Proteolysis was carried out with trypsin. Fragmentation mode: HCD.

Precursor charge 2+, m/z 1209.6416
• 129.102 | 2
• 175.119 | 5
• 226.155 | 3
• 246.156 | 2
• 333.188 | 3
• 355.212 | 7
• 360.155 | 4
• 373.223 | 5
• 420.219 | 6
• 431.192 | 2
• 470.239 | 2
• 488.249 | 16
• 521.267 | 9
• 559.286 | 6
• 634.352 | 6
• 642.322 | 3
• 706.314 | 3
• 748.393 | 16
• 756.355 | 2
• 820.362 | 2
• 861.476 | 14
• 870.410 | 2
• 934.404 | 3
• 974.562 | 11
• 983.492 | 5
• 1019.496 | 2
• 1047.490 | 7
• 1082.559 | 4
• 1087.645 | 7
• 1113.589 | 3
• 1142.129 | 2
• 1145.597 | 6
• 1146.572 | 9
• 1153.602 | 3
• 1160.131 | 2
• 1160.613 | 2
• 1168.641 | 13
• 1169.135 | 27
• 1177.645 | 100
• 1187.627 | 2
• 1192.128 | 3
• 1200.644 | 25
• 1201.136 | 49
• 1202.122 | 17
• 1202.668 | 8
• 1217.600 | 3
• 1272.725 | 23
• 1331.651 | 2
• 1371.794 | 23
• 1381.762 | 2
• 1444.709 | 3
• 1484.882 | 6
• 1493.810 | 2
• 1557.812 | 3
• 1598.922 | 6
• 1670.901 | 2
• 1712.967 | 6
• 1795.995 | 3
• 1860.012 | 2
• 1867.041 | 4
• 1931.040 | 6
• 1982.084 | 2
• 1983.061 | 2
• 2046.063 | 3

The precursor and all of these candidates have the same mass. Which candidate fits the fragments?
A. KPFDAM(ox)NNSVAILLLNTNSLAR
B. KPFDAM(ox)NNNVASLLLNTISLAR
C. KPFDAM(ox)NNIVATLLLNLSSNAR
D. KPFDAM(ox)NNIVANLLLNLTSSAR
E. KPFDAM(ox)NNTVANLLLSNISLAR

Option D. b and y ions that find a matching peak: 16 for A, 16 for B, 21 for C, 30 for D and 16 for E.

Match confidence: 0.99
Fragment matches: y1 (175.119), b2 (226.155), y2 (246.156), y3 (333.188), b3-18 (355.212), int PFD (360.155), b3 (373.223), y4 (420.219), int PFDA (431.192), b4-18 (470.239), b4 (488.249), y5 (521.267), b5 (559.286), y6 (634.352), b6-64 (642.322), y7 (748.393), b7 (820.362), y8 (861.476), b8-64 (870.410), b8 (934.404), y9 (974.562), b9-64 (983.492), a9 (1019.496), b9 (1047.490), b10-64 (1082.559), y10 (1087.645), b21-18^2 (1113.589), y21^2 (1145.597), b11-64 (1153.602), precursor-64^2 (1177.645), precursor-18^2 (1200.644), precursor-17^2 (1201.136), b11 (1217.600), y12 (1272.725), b12 (1331.651), y13 (1371.794), y14 (1484.882), b14-64 (1493.810), b14 (1557.812), y15 (1598.922), b15 (1670.901), y16 (1712.967), y17-64 (1795.995), y17 (1860.012), y18-64 (1867.041), y18 (1931.040), y19 (2046.063)